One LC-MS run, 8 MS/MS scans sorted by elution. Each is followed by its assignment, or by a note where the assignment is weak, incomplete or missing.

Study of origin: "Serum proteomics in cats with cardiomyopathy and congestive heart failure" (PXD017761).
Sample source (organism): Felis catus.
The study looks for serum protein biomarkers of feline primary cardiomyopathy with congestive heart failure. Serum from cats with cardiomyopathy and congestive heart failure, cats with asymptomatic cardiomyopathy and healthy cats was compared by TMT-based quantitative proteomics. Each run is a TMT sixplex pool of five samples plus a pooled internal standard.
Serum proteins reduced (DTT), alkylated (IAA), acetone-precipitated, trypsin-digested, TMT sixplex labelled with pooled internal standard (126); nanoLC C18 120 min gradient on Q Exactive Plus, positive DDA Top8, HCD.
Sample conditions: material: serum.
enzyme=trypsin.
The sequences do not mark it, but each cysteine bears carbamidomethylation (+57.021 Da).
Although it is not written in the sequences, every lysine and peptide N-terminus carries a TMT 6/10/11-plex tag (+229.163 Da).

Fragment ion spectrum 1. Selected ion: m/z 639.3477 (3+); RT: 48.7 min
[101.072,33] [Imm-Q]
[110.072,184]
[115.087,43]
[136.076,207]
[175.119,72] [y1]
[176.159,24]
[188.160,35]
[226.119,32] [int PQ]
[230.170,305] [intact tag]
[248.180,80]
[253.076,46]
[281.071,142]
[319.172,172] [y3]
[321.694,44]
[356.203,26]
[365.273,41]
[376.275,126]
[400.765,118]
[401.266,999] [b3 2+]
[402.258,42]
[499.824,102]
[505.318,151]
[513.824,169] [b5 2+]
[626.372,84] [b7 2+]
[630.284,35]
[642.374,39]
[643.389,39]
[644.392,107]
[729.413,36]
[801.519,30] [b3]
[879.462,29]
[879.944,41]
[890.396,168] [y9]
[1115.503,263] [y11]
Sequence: KVDPQPQSSGDGSR [favoured]

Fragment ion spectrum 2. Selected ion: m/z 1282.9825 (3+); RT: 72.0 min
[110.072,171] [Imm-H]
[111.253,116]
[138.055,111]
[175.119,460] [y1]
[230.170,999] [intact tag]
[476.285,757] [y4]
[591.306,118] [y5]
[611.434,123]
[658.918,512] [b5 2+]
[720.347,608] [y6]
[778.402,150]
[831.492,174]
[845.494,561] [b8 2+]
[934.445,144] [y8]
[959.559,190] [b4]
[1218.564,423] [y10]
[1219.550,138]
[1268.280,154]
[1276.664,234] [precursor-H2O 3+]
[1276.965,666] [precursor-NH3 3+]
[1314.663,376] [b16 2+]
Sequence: GKWEKPFEPEHTTEEDFHVDEDTTVR isolated at M+1 [probable]
Molecular formula: C163[13C]12H260N39[15N]3O55
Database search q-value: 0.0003

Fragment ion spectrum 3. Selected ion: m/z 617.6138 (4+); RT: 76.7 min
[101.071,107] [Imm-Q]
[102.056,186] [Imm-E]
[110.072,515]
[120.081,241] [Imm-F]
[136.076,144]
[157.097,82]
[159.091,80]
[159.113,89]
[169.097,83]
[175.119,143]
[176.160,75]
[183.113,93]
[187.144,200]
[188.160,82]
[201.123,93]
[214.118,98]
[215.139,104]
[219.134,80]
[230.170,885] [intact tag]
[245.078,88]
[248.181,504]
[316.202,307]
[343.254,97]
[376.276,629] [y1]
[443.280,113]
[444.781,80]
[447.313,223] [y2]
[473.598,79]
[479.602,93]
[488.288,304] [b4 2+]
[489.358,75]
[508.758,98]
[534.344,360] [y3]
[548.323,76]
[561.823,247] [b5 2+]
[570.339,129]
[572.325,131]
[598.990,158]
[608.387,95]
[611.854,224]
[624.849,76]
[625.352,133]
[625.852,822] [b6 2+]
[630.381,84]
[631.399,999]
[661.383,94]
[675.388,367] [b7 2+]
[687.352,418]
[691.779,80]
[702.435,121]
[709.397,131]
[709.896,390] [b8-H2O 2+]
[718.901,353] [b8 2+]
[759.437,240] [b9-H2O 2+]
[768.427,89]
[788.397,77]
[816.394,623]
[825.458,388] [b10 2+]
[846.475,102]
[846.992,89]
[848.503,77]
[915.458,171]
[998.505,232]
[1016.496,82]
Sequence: KMEQFQVSVNVAP(+15.99)SAK isolated at M+1 [uncertain]

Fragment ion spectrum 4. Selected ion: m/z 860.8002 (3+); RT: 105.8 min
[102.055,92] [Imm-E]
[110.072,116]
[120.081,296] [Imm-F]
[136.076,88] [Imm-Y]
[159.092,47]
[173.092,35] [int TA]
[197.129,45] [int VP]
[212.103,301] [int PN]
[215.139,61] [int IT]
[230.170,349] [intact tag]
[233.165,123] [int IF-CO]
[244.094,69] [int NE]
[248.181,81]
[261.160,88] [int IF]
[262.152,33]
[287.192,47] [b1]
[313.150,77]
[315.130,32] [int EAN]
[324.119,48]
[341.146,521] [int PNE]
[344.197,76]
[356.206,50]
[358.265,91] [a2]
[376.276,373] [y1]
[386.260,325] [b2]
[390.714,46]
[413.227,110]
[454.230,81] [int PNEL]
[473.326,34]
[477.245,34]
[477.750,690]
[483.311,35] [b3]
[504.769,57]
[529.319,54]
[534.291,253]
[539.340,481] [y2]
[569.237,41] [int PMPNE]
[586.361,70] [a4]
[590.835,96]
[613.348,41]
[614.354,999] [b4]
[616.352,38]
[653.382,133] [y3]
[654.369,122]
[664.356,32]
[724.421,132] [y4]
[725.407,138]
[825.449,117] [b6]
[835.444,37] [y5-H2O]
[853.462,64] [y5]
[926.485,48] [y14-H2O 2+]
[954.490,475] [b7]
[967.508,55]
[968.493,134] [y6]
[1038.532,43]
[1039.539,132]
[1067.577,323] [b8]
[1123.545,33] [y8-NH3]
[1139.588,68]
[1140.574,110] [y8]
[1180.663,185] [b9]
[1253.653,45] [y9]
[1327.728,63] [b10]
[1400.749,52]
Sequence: GVPMPNELIFITAN(+0.98)EANYK [probable]
Molecular formula: C112[13C]8H188N24[15N]2O34S
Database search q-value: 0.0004

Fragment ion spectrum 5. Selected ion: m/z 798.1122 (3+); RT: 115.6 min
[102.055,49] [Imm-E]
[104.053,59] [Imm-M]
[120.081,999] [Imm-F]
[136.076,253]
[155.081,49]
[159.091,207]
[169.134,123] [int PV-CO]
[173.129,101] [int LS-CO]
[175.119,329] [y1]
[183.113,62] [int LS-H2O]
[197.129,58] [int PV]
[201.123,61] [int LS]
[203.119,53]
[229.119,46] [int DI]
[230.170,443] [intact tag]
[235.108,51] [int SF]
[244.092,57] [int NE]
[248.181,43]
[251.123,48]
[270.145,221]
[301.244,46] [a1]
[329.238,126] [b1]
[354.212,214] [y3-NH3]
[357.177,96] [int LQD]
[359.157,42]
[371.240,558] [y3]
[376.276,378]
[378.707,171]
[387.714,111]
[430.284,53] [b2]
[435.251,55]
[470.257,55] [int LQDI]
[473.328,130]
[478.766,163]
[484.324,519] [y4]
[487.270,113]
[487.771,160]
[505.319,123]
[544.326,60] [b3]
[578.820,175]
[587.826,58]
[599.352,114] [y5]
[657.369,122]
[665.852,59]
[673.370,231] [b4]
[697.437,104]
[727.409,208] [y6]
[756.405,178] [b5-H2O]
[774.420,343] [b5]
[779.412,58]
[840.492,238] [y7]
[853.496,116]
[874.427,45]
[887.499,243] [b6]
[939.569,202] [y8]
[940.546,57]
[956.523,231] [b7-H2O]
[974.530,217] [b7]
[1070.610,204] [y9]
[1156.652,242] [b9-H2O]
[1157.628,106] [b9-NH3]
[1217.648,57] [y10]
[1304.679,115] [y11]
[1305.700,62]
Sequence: VTNETLSLSFMVLQDIPVR isolated at M+1 [secure]
Molecular formula: C104[13C]4H180N25[15N]O32S
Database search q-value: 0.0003

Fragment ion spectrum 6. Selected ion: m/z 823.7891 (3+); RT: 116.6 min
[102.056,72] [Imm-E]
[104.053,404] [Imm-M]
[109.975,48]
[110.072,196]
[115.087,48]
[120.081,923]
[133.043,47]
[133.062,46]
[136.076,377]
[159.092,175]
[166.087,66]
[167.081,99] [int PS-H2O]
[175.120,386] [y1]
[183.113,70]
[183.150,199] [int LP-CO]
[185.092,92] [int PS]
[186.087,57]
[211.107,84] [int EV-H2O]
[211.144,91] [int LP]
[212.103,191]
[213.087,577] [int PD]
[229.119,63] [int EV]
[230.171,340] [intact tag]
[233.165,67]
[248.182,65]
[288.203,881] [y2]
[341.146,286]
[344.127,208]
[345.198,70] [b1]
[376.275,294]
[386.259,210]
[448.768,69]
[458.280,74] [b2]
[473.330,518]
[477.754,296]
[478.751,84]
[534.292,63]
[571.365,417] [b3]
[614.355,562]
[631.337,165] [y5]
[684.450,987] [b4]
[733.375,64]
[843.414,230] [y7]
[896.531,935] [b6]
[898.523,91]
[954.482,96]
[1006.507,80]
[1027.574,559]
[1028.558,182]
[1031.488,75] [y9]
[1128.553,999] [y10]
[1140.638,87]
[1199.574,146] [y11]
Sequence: DLLLPDM(+15.99)LLAPSTPDEVDLR isolated at M+1 [probable]
Molecular formula: C106[13C]4H183N24[15N]O36S
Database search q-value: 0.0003

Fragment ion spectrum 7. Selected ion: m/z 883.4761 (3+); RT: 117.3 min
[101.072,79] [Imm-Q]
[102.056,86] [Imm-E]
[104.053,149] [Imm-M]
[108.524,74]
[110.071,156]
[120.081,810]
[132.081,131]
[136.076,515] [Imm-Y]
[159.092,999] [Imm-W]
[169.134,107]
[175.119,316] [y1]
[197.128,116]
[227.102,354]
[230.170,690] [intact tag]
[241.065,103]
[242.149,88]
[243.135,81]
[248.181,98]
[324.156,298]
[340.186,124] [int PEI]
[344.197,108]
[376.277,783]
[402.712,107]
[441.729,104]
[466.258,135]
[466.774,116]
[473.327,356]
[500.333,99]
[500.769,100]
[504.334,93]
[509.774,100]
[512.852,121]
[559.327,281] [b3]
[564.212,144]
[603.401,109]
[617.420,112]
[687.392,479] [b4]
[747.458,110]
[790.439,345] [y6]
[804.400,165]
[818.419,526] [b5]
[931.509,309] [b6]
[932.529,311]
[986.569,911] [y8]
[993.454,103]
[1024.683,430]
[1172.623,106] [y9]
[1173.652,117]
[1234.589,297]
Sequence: TIDQMLSSELQWPVPEIYLR isolated at M+1 [probable]
Molecular formula: C118[13C]4H192N27[15N]O35S
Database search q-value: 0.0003

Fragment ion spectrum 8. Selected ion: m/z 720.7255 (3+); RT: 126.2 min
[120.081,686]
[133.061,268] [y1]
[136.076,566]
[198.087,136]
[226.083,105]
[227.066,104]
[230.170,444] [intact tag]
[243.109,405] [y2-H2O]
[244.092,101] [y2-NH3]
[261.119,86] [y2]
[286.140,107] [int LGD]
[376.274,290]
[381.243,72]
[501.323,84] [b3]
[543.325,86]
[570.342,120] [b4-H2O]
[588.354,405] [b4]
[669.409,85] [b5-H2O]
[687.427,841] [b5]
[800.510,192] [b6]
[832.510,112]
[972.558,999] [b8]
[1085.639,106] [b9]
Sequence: ASISVLGDILGSAMQNIQN [probable]
Molecular formula: C89[13C]4H159N24[15N]O31S
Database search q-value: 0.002
Cleavage: one end was not made by the enzyme